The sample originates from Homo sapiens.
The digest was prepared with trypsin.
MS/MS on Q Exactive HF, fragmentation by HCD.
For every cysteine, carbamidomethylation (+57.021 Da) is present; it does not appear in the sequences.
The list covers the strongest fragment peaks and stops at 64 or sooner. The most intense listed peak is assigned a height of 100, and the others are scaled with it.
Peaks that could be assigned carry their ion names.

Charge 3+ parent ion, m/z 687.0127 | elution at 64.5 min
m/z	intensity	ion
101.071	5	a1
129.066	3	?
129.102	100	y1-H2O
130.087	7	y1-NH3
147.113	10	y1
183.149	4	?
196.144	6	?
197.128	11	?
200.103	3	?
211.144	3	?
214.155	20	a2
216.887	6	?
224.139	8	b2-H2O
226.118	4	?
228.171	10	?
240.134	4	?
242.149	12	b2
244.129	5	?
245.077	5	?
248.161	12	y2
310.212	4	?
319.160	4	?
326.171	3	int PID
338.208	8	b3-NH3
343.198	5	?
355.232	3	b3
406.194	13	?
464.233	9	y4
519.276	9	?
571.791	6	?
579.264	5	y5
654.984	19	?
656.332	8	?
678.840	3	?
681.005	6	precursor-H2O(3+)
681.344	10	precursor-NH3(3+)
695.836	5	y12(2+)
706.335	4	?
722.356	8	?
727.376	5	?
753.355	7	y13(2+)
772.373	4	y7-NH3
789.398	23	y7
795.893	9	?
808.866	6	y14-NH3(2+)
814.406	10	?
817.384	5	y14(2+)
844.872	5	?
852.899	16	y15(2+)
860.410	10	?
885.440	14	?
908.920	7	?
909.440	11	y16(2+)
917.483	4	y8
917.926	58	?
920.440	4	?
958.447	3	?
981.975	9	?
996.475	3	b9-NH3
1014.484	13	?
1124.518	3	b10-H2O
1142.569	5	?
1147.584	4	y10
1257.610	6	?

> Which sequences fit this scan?
QLIAQDNETEKPIDSETK
Estimated probability: 0.99
Close rivals: none

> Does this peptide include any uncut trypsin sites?
No missed cleavages.